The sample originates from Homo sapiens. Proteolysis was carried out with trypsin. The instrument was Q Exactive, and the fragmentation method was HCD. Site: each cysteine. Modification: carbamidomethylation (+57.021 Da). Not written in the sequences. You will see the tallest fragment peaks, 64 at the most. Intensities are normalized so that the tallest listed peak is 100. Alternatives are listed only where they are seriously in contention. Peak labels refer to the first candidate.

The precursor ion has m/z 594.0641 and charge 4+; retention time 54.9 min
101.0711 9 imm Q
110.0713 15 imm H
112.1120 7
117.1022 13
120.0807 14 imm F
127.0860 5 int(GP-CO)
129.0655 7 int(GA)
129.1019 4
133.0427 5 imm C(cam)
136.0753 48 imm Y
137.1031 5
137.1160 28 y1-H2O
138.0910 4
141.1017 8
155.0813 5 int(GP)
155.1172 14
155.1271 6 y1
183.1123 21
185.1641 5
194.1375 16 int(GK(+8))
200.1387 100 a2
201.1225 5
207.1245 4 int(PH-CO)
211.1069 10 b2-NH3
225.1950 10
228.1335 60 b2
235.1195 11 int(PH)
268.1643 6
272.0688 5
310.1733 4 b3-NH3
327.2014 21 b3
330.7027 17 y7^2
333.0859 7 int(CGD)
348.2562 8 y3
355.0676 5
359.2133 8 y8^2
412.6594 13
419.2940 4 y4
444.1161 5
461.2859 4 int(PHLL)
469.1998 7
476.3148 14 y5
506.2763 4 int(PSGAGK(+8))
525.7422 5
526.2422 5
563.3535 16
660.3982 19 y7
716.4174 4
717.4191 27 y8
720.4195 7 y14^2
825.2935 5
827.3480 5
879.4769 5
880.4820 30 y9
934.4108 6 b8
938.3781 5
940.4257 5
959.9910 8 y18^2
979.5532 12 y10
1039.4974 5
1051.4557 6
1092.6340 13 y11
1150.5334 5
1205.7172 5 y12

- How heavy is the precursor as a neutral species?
  Neutral mass = 4 × (m/z − 1.00728) = 2372.227 Da.

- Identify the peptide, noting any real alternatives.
  NLVQCGDFPHLLVYGPSGAGK(+8)K(+8)
Assignment confidence: very strong

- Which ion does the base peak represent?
  The signal at m/z 200.1387 is annotated a2: the first 2 residues (NL), charge 1+, minus CO.